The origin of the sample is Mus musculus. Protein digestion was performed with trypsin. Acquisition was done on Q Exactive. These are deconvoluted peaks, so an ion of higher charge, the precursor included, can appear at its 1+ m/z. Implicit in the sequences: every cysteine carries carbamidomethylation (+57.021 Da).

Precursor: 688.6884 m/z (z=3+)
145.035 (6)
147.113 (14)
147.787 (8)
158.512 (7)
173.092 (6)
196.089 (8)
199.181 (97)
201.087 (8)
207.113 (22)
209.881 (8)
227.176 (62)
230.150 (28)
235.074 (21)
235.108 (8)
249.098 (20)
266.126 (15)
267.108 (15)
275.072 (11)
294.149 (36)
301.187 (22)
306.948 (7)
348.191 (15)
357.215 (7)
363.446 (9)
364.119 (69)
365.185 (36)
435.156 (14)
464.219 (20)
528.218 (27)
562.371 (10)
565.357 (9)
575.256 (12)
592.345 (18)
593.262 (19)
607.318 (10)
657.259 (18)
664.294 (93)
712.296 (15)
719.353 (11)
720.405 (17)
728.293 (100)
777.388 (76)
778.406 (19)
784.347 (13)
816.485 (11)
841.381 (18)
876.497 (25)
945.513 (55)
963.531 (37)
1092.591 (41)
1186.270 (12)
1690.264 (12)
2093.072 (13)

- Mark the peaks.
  {"728.293": "y6", "199.181": "a2", "664.294": "y6-CH4SO", "364.119": "int. AEM(diox)", "227.176": "b2", "945.513": "b9-H2O", "1092.591": "b10-H2O", "963.531": "b9", "365.185": "y3", "294.149": "y2", "230.150": "y2-CH4SO", "528.218": "y4", "876.497": "b8", "301.187": "y3-CH4SO", "207.113": "int. SF-CO", "235.074": "int. M(diox)A", "249.098": "int. EH-H2O", "464.219": "y4-CH4SO", "593.262": "y5-CH4SO", "657.259": "y5", "592.345": "b5", "841.381": "y7", "720.405": "b6", "348.191": "int. SFL", "266.126": "int. HQ", "267.108": "int. EH", "435.156": "int. AEM(diox)A", "147.113": "y1", "235.108": "int. SF", "201.087": "int. AE", "173.092": "int. AE-CO"}

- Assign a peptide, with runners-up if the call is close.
  LLVEHQGVSFLLAEM(diox)AM(ox)K (confidence 90%)

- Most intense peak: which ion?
  m/z 728.293 is labelled y6, which refers to the last 6 residues (AEMAMK), charge 1+.

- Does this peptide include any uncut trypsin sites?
  It has none.

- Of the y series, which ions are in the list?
  y1, y2, y3, y4, y5, y6 and y7.

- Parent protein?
  Medium-chain specific acyl-CoA dehydrogenase, mitochondrial (Acadm, P45952), residues 312 to 329.